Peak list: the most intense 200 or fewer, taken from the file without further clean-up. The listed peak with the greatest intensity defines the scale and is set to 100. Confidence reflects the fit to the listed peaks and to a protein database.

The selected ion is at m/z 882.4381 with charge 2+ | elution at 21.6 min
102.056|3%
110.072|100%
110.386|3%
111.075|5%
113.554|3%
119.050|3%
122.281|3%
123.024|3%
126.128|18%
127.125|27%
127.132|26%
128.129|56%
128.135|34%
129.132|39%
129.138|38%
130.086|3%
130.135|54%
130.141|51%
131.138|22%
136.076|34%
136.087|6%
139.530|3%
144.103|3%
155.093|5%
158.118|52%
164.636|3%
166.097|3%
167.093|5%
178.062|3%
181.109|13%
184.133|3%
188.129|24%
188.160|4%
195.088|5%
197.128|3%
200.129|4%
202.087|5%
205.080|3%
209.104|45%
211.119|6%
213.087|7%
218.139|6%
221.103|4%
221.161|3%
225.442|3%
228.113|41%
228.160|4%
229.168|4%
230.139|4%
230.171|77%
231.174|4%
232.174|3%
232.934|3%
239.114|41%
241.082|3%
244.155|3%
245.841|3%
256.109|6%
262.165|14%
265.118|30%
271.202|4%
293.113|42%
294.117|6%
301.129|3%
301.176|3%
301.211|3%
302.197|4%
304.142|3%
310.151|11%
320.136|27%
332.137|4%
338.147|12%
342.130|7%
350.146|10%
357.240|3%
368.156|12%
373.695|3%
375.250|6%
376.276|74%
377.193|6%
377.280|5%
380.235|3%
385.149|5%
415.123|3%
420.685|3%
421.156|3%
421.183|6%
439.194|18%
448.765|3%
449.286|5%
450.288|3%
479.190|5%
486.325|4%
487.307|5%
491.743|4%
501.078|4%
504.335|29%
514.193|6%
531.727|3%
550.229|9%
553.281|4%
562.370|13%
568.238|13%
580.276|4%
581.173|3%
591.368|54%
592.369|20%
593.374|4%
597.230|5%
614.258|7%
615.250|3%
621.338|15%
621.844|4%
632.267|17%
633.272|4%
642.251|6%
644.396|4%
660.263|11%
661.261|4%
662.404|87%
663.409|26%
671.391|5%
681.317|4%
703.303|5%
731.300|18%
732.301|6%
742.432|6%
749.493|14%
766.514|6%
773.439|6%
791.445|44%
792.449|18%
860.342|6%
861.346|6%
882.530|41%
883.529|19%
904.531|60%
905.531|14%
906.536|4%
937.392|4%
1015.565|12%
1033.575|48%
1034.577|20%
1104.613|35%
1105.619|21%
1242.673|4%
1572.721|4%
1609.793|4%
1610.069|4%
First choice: YEETHAELEASQK[TMT6plex], 0.99
Chemical formula: C73[13C]4H119N18[15N]O28 | Calculated monoisotopic mass: 1762.8576 Da | Share of listed intensity explained: 74% | Bond coverage: 10 of 12 | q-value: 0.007 | Observed mass: 1762.862 Da
Ions assigned: immonium E 102.056; immonium H 110.072; immonium H M+1 111.075; tag reporter 126.128; tag reporter 127.125; tag reporter 127.132; tag reporter 128.129; tag reporter 128.135; tag reporter 129.132; tag reporter 129.138; tag reporter 130.135; tag reporter 130.141; tag reporter 131.138; immonium Y 136.076; HA-CO internal 181.109; HA internal 209.104; TH-CO internal 211.119; TH-H2O internal 221.103; cleaved tag 230.171; cleaved tag M+1 231.174; TH internal 239.114; a2+ 265.118; b2+ 293.113; b2+ M+1 294.117; THA internal 310.151; HAE-H2O internal 320.136; HAE internal 338.147; ETH-H2O internal 350.146; ETH internal 368.156; y1+ 376.276; y1+ M+1 377.280; ETHA internal 439.194; y2-H2O+ 486.325; y2-NH3+ 487.307; y2+ 504.335; y3+ 591.368; y3+ M+1 592.369; y3+ M+2 593.374; y9++ 621.338; y9++ M+1 621.844; a5+ 632.267; a5+ M+1 633.272; b5-H2O+ 642.251; y4-H2O+ 644.396; b5+ 660.263; b5+ M+1 661.261; y4+ 662.404; y4+ M+1 663.409; a6+ 703.303; b6+ 731.300; b6+ M+1 732.301; y5-H2O+ 773.439; y5+ 791.445; y5+ M+1 792.449; b7+ 860.342; b7+ M+1 861.346; y6+ 904.531; y6+ M+1 905.531; y6+ M+2 906.536; y7-H2O+ 1015.565; y7+ 1033.575; y7+ M+1 1034.577; y8+ 1104.613; y8+ M+1 1105.619

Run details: The sample comes from Mus musculus. The digest was prepared with trypsin. Mass spectrometer Q Exactive, fragmentation HCD.